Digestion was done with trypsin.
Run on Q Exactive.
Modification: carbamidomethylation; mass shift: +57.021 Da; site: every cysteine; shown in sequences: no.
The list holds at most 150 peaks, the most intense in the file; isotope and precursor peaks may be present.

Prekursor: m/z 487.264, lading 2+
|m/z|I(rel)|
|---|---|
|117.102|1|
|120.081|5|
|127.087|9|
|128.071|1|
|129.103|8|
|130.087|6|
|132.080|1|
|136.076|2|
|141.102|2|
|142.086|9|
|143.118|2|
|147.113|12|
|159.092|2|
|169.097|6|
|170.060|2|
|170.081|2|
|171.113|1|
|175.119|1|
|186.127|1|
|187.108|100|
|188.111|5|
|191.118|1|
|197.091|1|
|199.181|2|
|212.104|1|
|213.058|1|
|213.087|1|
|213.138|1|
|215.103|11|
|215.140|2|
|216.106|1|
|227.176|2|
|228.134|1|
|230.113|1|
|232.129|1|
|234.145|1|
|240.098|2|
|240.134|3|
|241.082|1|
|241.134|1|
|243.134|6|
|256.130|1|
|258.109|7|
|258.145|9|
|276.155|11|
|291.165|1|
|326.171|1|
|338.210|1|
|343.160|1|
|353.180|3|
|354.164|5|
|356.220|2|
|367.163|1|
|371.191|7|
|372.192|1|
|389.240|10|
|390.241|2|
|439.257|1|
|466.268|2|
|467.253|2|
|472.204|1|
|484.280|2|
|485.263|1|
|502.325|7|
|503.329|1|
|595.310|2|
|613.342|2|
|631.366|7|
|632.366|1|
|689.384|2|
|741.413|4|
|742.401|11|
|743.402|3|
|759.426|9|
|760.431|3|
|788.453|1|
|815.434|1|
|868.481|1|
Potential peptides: {"DVQELLEK": "likely", "DVQELIEK": "long shot"}
I/L variants: identical fragment masses.
Neutral mass: 972.513 Da
Fragment annotation (top candidate):
- 129.103: y1-H2O
- 130.087: y1-NH3
- 147.113: y1
- 187.108: a2
- 188.111: a2 iso1
- 197.091: b2-H2O
- 199.181: int(LL-CO)
- 215.103: b2
- 215.140: int(EL-CO)
- 216.106: b2 iso1
- 227.176: int(LL)
- 228.134: int(VQ)
- 230.113: int(QE-CO)
- 240.098: int(QE-H2O)
- 243.134: int(EL)
- 258.109: int(QE)
- 258.145: y2-H2O
- 276.155: y2
- 338.210: int(ELL-H2O)
- 343.160: b3
- 353.180: int(QEL-H2O)
- 356.220: int(ELL)
- 371.191: int(QEL)
- 372.192: int(QEL) iso1
- 389.240: y3
- 390.241: y3 iso1
- 472.204: b4
- 484.280: int(QELL)
- 485.263: int(ELLE)
- 502.325: y4
- 503.329: y4 iso1
- 631.366: y5
- 632.366: y5 iso1
- 741.413: y6-H2O
- 742.401: y6-NH3
- 743.402: y6-NH3 iso1
- 759.426: y6
- 760.431: y6 iso1